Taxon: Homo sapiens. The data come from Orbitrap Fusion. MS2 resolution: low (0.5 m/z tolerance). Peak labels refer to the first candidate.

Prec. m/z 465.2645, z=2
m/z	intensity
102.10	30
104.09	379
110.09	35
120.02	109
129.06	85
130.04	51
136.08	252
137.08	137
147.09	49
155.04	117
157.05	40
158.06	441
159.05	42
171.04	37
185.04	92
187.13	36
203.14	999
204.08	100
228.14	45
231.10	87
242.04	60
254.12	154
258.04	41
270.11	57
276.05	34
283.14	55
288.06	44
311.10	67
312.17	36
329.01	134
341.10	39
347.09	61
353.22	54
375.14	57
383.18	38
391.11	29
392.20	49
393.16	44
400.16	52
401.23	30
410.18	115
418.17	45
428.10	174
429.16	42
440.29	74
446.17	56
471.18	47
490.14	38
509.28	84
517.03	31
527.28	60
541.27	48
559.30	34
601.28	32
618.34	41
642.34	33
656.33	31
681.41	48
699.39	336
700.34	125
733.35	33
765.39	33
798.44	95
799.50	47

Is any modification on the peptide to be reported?
Yes. What should be reported: a heavy SILAC label on K9.

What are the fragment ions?
m/z 155.04: y_1 +K[+8.0142]
m/z 254.12: y_2 +V
m/z 353.22: y_3 +V
m/z 440.29: y_4 +S
m/z 541.27: y_5 +T
m/z 642.34: y_6 +T
m/z 699.39: y_7 +G
m/z 798.44: y_8 +V
m/z 231.10: b_2 +MV
m/z 288.06: b_3 +G
m/z 490.14: b_5 +TT
m/z 681.41: y_7-H2O
m/z 270.11: b_3-H2O
m/z 559.30: b_6-H2O
m/z 203.14: a_2
m/z 700.34: y_7 isotope
m/z 799.50: y_8 isotope

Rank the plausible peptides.
MVGTTSVVK[+8.0142]
Est. probability: 0.99